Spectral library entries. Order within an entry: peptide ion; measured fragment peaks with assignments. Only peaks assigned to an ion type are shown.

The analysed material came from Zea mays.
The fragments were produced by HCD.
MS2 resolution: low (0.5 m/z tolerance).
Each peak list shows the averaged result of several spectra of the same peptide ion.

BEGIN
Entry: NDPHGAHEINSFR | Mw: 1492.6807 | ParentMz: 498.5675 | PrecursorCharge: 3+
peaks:
175.18/35 [y1]
202.18/29 [a2]
230.14/24 [b2]
390.01/27 [y10+++]
409.34/24 [y3]
422.38/32 [y11+++]
516.02/66 [y9++]
523.36/85 [y4]
584.51/100 [y10++]
633.01/39 [y11++]
636.47/79 [y5]
765.51/58 [y6]
902.54/24 [y7]
1030.58/71 [y9]
1031.56/23 [y9 isotope]
END
P(correct): 0.99

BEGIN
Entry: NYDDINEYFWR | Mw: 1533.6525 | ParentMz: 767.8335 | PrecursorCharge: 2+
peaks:
136.01/72 [Y immonium]
175.15/28 [y1]
250.18/100 [a2]
261.17/18 [b2-NH3]
278.17/27 [b2]
344.25/13 [y2-NH3]
361.28/21 [y2]
491.33/14 [y3-NH3 or b4-NH3]
508.34/43 [y3]
509.33/14 [y3 isotope]
671.45/46 [y4]
672.42/13 [y4 isotope]
800.50/24 [y5]
846.53/18 [b7-H2O]
847.56/13 [b7-H2O isotope]
897.47/13 [y6-NH3]
914.49/91 [y6]
915.48/37 [y6 isotope]
1027.56/44 [y7]
1028.57/21 [y7 isotope]
1142.60/52 [y8]
1143.60/19 [y8 isotope]
1257.64/97 [y9]
1258.64/49 [y9 isotope]
END
P(correct): 0.99